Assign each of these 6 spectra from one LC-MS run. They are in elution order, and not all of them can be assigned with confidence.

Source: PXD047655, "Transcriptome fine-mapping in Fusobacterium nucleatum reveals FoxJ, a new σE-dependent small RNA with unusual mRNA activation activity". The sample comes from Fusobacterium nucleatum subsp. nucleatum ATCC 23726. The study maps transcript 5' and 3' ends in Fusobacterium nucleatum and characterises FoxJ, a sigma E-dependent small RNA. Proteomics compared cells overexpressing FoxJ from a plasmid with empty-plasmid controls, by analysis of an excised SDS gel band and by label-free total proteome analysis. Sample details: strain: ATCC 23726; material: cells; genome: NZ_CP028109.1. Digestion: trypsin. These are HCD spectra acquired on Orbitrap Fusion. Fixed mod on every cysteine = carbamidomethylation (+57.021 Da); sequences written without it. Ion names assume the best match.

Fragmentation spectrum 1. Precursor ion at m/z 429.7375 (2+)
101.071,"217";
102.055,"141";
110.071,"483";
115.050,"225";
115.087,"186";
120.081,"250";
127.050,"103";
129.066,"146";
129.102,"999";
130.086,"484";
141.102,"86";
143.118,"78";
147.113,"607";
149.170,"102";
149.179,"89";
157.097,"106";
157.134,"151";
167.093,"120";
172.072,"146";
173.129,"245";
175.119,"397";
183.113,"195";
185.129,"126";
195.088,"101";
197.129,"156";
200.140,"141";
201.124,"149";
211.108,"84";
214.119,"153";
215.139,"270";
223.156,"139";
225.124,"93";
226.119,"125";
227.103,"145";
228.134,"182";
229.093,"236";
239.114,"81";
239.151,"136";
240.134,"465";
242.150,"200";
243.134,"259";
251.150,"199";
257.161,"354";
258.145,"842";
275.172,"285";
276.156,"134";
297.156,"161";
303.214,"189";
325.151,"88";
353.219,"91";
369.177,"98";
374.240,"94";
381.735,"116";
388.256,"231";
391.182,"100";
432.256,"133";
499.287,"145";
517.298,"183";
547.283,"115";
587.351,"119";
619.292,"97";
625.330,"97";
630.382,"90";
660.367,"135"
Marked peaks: 147.113 (y1 +K), 275.172 (y2 +Q), 388.256 (y3 +I), 517.298 (y4 +E), 630.382 (y5 +L), 115.050 (b2 +GG), 229.093 (b3 +N), 129.102 (y1-H2O), 130.086 (y1-NH3), 257.161 (y2-H2O), 258.145 (y2-NH3), 499.287 (y4-H2O), 325.151 (b4-NH3), 101.071 (Q immonium), 102.055 (E immonium)
Potential peptides: {"GGNLEIQK": 0.99}
Chemical formula: C36H63N11O13 | Error: -0.3 ppm | Intensity explained: 40% | Protein match: Uncharacterized protein (HMPREF0397_1153, D5RD68) | Location: 95-102 | Taxon: Fusobacterium nucleatum

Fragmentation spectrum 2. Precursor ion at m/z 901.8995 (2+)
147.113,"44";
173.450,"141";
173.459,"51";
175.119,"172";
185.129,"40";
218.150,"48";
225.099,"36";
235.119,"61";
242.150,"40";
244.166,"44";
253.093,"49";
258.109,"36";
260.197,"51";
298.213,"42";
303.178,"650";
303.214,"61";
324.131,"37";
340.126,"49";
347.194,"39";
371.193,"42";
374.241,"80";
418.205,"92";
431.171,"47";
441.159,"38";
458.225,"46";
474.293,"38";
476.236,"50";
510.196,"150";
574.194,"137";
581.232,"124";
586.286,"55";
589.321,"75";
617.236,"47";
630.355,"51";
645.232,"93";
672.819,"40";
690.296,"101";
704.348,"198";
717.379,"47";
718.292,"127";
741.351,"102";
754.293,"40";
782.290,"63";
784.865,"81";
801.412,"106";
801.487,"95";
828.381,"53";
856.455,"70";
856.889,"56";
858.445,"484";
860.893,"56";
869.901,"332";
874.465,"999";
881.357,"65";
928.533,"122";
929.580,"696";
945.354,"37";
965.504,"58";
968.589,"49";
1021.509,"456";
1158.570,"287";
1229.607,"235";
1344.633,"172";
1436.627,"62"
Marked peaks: 175.119 (y1 +R), 303.178 (y3 +GA), 418.205 (y4 +D), 630.355 (y6 +LV), 858.445 (y9 +GGN), 1021.509 (y10 +Y), 1158.570 (y11 +H), 1229.607 (y12 +A), 1344.633 (y13 +D), 672.819 (y13^2), 741.351 (y14^2 +H), 784.865 (y15^2 +S), 828.381 (y16^2 +S), 574.194 (b5), 645.232 (b6 +A), 782.290 (b7 +H), 945.354 (b8 +Y), 258.109 (b3-CH4SO), 441.159 (b4-H2O), 510.196 (b5-CH4SO), 581.232 (b6-CH4SO), 718.292 (b7-CH4SO), 881.357 (b8-CH4SO), 1436.627 (b14-CH4SO), 617.236 (a6), 754.293 (a7), 869.901 (prec-CH4SO^2), 225.099 (internal-SH), 253.093 (internal-HD), 324.131 (internal-HDA), 340.126 (internal-SHD)
Potential peptides: {"M(ox)SSHDAHYGGNLVDGAR": 0.99}
Chemical formula: C73H111N25O27S | Error: +2.4 ppm | Intensity explained: 54% | Protein match: 3-aminobutyryl-CoA ammonia lyase (kal, Q8RHX1) | Location: 9-25 | Taxon: Fusobacterium nucleatum

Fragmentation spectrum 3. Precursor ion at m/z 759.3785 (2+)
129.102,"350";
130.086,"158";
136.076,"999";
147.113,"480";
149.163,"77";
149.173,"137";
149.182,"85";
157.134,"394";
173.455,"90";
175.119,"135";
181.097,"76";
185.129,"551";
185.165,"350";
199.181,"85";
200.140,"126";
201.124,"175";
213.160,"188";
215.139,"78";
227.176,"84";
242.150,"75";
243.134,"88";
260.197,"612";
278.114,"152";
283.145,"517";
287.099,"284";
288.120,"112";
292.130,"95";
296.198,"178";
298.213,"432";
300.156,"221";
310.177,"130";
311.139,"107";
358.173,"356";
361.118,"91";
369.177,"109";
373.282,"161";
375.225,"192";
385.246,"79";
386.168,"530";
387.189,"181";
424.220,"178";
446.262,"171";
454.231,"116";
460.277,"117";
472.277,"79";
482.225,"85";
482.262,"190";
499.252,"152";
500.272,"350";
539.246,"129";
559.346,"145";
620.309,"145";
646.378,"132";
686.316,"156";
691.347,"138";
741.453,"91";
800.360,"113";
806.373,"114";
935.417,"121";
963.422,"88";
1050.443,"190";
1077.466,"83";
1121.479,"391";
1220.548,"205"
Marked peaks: 147.113 (y1 +K), 260.197 (y2 +L), 460.277 (y4 +AE), 620.309 (y5 +C), 691.347 (y6 +A), 806.373 (y7 +D), 935.417 (y8 +E), 1050.443 (y9 +D), 1121.479 (y10 +A), 1220.548 (y11 +V), 185.129 (b2 +AI), 298.213 (b3 +I), 129.102 (y1-H2O), 130.086 (y1-NH3), 157.134 (a2), 361.118 (internal-CAE)
Potential peptides: {"AIIVADEDACAELK": 0.99}
Chemical formula: C64H108N16O24S | Error: -1.2 ppm | Intensity explained: 35% | Protein match: Glucosamine-6-phosphate deaminase (nagB, Q8REG1) | Location: 234-247 | Taxon: Fusobacterium nucleatum
Probable co-eluting peptide: FYQNYNFDNYK, 2+, precursor 758.33. Ions: 310.177 (y2), 311.139 (b2), 424.220 (y3), 539.246 (y4), 686.316 (y5), 800.360 (y6), 963.422 (y7), 1077.466 (y8)

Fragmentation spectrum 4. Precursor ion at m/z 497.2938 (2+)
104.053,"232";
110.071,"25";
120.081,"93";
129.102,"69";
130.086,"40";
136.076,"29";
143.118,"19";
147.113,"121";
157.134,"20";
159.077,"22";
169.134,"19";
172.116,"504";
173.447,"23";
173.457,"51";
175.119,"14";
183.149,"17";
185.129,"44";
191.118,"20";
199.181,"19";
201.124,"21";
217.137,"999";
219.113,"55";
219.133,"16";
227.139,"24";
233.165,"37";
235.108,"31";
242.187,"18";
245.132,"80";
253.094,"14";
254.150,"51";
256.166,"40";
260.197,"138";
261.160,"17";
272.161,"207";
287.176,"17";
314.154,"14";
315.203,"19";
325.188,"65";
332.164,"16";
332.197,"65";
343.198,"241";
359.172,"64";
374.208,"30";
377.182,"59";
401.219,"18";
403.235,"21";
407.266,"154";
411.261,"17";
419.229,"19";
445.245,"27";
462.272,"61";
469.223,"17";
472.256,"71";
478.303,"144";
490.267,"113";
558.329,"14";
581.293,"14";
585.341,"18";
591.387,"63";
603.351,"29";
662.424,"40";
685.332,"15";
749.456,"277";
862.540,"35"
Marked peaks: 147.113 (y1 +K), 260.197 (y2 +L), 407.266 (y3 +F), 478.303 (y4 +A), 591.387 (y5 +I), 662.424 (y6 +A), 749.456 (y7 +S), 862.540 (y8 +I), 245.132 (b2 +MI), 332.164 (b3 +S), 129.102 (y1-H2O), 130.086 (y1-NH3), 242.187 (y2-H2O), 314.154 (b3-H2O), 217.137 (a2), 157.134 (internal-AI-CO), 159.077 (internal-SA), 185.129 (internal-AI), 191.118 (internal-AF-CO), 201.124 (internal-IS), 219.113 (internal-AF), 233.165 (internal-FL-CO), 254.150 (internal-ISA-H2O), 256.166 (internal-AIA), 261.160 (internal-FL), 272.161 (internal-ISA), 332.197 (internal-IAF), 343.198 (internal-SAIA), 403.235 (internal-AIAF), 104.053 (M immonium), 120.081 (F immonium)
Potential peptides: {"MISAIAFLK": 0.70, "MLSAIAFLK": 0.30}
The sequence fits with Ile and with Leu.

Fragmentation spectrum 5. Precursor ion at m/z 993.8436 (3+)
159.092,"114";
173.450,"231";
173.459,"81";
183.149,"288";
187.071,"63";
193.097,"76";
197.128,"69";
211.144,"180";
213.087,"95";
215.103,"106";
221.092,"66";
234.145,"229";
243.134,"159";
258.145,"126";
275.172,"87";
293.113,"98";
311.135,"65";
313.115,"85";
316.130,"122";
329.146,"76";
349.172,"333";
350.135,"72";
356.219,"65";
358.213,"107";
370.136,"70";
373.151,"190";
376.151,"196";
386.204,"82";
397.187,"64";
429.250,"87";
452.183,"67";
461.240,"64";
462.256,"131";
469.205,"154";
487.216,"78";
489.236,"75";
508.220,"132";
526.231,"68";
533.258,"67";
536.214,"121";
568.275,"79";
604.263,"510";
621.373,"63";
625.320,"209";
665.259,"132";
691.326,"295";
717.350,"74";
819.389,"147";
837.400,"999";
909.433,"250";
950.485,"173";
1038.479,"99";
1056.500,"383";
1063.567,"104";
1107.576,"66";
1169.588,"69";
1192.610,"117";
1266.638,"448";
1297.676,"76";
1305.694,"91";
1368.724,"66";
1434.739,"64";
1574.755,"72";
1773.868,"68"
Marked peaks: 275.172 (y2 +QK), 533.258 (y4 +EE), 691.326 (y6 +GT), 909.433 (y8 +AF), 1056.500 (y9 +F), 1169.588 (y10 +I), 1266.638 (y11 +P), 1773.868 (y16), 215.103 (b2 +VD), 329.146 (b4 +GG), 487.216 (b6 +TG), 1107.576 (b12), 258.145 (y2-NH3), 386.204 (y3-H2O), 311.135 (b4-H2O), 469.205 (b6-H2O), 568.275 (b7-H2O), 358.213 (internal-PIF), 429.250 (internal-PIFA), 461.240 (internal-SYPI)
Potential peptides: {"VDGGTGVILSAHVSLGSYPIFAFGTEEQK": 0.90}
Chemical formula: C135H207N33O43 | Error: +2.2 ppm | Intensity explained: 30% | Protein match: Rubredoxin (bcd, D5RDA0) | Location: 79-107 | Taxon: Fusobacterium nucleatum

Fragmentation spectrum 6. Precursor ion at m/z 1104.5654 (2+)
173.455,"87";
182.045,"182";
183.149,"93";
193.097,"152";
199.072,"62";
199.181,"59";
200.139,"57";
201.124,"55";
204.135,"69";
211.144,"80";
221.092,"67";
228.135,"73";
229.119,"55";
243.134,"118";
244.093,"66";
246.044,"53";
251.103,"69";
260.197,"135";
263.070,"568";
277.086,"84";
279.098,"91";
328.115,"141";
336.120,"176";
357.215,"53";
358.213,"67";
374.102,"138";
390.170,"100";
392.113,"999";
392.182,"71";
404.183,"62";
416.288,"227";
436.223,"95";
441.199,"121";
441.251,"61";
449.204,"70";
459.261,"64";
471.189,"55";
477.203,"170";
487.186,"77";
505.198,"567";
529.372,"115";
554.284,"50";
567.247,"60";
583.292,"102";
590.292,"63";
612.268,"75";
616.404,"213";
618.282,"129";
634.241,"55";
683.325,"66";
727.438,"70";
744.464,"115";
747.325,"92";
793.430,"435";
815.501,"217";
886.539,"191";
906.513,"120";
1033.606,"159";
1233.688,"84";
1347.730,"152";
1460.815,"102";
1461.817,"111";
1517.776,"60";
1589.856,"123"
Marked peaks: 260.197 (y2 +IK), 416.288 (y4 +GV), 529.372 (y5 +L), 616.404 (y6 +S), 744.464 (y7 +Q), 815.501 (y8 +A), 886.539 (y9 +A), 1033.606 (y10 +F), 1233.688 (y12 +EA), 1347.730 (y13 +N), 1460.815 (y14 +L), 1589.856 (y15 +E), 263.070 (b2 +DM(ox)), 392.113 (b3 +E), 505.198 (b4 +L), 618.282 (b5 +I), 747.325 (b6 +E), 727.438 (y7-NH3), 199.072 (b2-CH4SO), 328.115 (b3-CH4SO), 374.102 (b3-H2O), 441.199 (b4-CH4SO), 487.186 (b4-H2O), 554.284 (b5-CH4SO), 683.325 (b6-CH4SO), 477.203 (a4), 200.139 (internal-LN-CO), 201.124 (internal-SL), 228.135 (internal-LN), 243.134 (internal-EL), 244.093 (internal-NE), 277.086 (internal-M(ox)E), 357.215 (internal-SLGV), 390.170 (internal-M(ox)EL), 1461.817 (y14 isotope)
Potential peptides: {"DM(ox)ELIELNEAFAAQSLGVIK as its M+1 isotope": 0.90}
Chemical formula: C97H159N23O33S | Intensity explained: 68%